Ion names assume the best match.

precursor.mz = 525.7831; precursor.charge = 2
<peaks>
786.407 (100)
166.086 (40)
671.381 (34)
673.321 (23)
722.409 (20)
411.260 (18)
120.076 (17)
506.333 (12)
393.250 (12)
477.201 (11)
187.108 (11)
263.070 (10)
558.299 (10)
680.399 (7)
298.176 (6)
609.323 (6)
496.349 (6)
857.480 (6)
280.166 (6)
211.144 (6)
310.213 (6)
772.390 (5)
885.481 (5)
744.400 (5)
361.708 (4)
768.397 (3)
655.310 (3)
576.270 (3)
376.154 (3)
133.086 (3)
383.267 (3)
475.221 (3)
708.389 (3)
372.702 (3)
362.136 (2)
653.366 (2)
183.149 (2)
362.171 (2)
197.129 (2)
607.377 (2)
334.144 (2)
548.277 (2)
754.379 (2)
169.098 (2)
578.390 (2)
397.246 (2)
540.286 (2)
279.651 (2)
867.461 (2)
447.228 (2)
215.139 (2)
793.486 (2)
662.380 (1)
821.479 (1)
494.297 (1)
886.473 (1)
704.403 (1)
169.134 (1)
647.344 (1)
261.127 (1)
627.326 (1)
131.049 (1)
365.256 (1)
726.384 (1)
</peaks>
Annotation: 166.09 -> y1 +F; 211.14 -> b2 +IP; 310.21 -> b3 +V; 411.26 -> b4 +T; 671.38 -> b6 +IM[+15.9949]; 786.41 -> b7 +D; 885.48 -> b8 +V; 362.17 -> y3-H2O; 393.25 -> b4-H2O; 506.33 -> b5-H2O; 607.38 -> b6-CH4SO; 653.37 -> b6-H2O; 722.41 -> b7-CH4SO; 768.40 -> b7-H2O; 821.48 -> b8-CH4SO; 867.46 -> b8-H2O; 183.15 -> a2; 383.27 -> a4; 857.48 -> a8; 169.13 -> int PV-CO; 197.13 -> int PV; 215.14 -> int TI; 261.13 -> int IM[+15.9949]; 263.07 -> int M[+15.9949]D; 280.17 -> int PVT-H2O; 298.18 -> int PVT; 362.14 -> int M[+15.9949]DV; 376.15 -> int IM[+15.9949]D; 475.22 -> int IM[+15.9949]DV; 477.20 -> int TIM[+15.9949]D; 558.30 -> int PVTIM[+15.9949]; 673.32 -> int PVTIM[+15.9949]D
First choice: IPVTIM[+15.9949]DVF, 95%
Modified residues: oxidation on M6
Elemental formula: C49H79N9O14S
Theoretical neutral mass: 1049.5467 Da
Precursor mass error: +4.7 ppm
Share of listed intensity explained: 77%
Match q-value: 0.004
Species: Homo sapiens
Order not fixed by the main ion series: I1-P2, I5-M6

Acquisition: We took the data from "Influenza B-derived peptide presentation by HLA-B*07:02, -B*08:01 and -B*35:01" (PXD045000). Species sampled: Homo sapiens. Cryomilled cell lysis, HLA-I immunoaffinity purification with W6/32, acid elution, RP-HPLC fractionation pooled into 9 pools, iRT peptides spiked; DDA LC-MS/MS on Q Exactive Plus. Sample details: strain: C1R.B*35:01; material: B-lymphoblastoid cells; genotype: transfected with HLA-B*35:01; treatment: uninfected; extract: HLA class I peptides immunopurified with W6/32 antibody; fraction: pool 9. Proteolytic digestion was not part of the sample preparation.